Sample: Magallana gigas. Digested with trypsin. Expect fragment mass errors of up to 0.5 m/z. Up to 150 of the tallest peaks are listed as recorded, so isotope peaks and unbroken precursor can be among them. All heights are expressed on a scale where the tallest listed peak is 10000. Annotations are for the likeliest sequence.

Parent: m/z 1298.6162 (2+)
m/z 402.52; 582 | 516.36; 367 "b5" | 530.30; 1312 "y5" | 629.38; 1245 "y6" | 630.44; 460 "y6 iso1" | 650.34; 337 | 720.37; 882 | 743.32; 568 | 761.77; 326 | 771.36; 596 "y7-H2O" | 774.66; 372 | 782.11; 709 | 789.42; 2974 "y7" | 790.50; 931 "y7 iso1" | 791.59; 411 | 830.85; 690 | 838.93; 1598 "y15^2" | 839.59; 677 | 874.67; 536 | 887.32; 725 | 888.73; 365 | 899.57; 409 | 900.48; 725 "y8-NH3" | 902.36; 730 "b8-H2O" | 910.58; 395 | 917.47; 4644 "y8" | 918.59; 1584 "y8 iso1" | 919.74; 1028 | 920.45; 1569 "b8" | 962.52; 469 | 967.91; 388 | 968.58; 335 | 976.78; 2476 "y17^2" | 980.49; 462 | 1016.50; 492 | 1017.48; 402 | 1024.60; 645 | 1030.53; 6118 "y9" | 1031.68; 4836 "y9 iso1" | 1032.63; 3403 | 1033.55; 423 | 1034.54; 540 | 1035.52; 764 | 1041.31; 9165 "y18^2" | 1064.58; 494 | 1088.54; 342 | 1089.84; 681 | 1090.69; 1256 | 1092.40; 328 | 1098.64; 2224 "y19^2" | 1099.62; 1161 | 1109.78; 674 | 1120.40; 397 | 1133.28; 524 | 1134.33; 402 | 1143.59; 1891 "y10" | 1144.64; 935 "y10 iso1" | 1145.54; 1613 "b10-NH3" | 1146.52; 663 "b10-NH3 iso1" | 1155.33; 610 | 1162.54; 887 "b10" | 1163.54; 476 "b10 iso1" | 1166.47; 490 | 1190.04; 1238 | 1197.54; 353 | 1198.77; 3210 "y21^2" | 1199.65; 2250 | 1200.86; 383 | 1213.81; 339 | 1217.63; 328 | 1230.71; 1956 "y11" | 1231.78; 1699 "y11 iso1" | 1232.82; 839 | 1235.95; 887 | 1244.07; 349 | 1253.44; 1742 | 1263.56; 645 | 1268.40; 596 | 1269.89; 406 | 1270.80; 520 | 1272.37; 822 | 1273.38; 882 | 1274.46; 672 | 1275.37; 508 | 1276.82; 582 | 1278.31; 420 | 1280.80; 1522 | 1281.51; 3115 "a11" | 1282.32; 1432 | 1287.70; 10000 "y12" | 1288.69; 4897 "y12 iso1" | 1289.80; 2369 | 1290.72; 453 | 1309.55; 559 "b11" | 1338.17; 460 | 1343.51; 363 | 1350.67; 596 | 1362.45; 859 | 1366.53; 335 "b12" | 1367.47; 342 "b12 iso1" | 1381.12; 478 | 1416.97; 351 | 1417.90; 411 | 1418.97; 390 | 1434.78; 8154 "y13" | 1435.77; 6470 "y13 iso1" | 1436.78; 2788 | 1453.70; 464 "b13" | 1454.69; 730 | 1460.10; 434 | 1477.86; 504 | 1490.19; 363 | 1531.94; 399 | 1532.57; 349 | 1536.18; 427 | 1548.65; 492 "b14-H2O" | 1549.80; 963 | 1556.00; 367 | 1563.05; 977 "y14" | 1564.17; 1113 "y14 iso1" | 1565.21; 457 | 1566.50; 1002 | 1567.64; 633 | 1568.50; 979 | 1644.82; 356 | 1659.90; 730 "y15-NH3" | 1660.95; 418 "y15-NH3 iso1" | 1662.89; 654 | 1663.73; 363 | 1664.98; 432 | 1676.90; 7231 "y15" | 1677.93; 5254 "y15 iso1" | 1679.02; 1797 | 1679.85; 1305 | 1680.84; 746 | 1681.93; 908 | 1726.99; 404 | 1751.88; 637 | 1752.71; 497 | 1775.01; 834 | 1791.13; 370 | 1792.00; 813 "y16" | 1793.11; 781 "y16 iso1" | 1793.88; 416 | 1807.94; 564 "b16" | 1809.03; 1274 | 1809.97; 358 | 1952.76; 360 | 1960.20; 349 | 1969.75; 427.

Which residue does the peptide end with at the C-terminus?
R (arginine).

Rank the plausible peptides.
AESIDEC(cam)DNKFGSILQC(cam)VQAGVR
Chance of being right: 90%